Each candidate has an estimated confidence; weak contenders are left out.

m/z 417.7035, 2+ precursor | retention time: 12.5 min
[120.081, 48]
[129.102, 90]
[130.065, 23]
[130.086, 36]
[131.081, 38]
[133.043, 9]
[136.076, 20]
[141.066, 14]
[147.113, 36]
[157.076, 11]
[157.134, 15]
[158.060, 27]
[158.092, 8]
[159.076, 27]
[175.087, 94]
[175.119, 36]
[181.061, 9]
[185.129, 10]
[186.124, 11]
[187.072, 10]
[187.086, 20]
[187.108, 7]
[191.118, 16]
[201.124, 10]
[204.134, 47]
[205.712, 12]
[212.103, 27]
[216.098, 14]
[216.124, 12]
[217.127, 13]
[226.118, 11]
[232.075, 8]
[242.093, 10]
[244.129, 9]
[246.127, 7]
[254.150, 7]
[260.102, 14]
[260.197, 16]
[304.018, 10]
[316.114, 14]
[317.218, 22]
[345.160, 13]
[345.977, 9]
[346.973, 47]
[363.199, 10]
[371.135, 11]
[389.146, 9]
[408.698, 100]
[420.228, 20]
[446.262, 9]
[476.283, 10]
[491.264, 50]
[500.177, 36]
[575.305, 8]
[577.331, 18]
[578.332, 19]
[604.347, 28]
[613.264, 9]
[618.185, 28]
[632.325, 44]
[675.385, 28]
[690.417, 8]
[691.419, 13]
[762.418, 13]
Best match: MQEEGLK
Confidence: 55%
Other candidates: MAGELADK (30%); AMGDAEIK (5%)
The fragments do not clearly separate these candidates.
Neutral mass: 833.392 Da
Ions assigned (first sequence):
[120.081, 48] <?>
[129.102, 90] <y1-18>
[130.065, 23] <?>
[130.086, 36] <y1-17>
[131.081, 38] <?>
[133.043, 9] <?>
[136.076, 20] <?>
[141.066, 14] <?>
[147.113, 36] <y1>
[157.076, 11] <?>
[157.134, 15] <?>
[158.060, 27] <?>
[158.092, 8] <?>
[159.076, 27] <?>
[175.087, 94] <?>
[175.119, 36] <?>
[181.061, 9] <?>
[185.129, 10] <?>
[186.124, 11] <?>
[187.072, 10] <?>
[187.086, 20] <?>
[187.108, 7] <?>
[191.118, 16] <?>
[201.124, 10] <?>
[204.134, 47] <?>
[205.712, 12] <?>
[212.103, 27] <?>
[216.098, 14] <?>
[216.124, 12] <?>
[217.127, 13] <?>
[226.118, 11] <?>
[232.075, 8] <?>
[242.093, 10] <b2-18>
[244.129, 9] <?>
[246.127, 7] <?>
[254.150, 7] <?>
[260.102, 14] <b2>
[260.197, 16] <y2>
[304.018, 10] <?>
[316.114, 14] <internal-EEG>
[317.218, 22] <y3>
[345.160, 13] <?>
[345.977, 9] <?>
[346.973, 47] <?>
[363.199, 10] <?>
[371.135, 11] <b3-18>
[389.146, 9] <b3>
[408.698, 100] <precursor-18^2>
[420.228, 20] <?>
[446.262, 9] <y4>
[476.283, 10] <?>
[491.264, 50] <?>
[500.177, 36] <b4-18>
[575.305, 8] <y5>
[577.331, 18] <?>
[578.332, 19] <?>
[604.347, 28] <?>
[613.264, 9] <?>
[618.185, 28] <?>
[632.325, 44] <?>
[675.385, 28] <?>
[690.417, 8] <?>
[691.419, 13] <?>
[762.418, 13] <?>

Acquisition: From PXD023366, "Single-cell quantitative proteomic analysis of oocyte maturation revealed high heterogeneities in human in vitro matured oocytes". The origin of the sample is Homo sapiens. Conditions of this sample: material: oocyte (single cell); time: metaphase II; treatment: in vivo maturation. Protease: trypsin. Spectra were recorded on Q Exactive HF using HCD fragmentation.